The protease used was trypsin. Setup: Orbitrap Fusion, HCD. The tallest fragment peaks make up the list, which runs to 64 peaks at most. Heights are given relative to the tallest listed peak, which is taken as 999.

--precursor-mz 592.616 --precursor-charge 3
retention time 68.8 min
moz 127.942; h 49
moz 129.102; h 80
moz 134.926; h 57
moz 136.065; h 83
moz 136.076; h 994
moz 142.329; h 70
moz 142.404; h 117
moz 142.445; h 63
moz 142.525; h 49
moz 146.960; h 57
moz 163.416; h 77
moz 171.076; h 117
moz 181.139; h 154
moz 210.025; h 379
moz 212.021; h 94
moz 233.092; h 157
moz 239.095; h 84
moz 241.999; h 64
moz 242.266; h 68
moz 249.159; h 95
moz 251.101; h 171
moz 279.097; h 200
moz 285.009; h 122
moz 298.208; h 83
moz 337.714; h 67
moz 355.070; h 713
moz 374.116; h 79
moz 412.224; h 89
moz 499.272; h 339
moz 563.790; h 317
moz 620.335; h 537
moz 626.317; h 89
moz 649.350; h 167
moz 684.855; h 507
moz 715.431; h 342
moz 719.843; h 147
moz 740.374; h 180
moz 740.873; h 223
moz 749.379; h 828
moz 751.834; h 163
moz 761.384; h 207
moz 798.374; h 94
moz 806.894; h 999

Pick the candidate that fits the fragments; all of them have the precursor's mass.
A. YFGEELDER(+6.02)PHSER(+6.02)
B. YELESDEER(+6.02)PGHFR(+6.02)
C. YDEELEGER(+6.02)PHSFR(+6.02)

It is C, YDEELEGER(+6.02)PHSFR(+6.02). Counting the matched b and y ions gives 2 for A, 2 for B and 9 for C.

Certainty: almost certain
Labelled peaks: imm Y 136.076 | y1 181.139 | a2 251.101 | b2 279.097 | int(DEE) 374.116 | y8++ 499.272 | y9++ 563.790 | y10++ 620.335 | y5 649.350 | y11++ 684.855 | y12-H2O++ 740.374 | y12-H2O++ 13C 740.873 | y12++ 749.379 | y13-NH3++ 798.374 | y13++ 806.894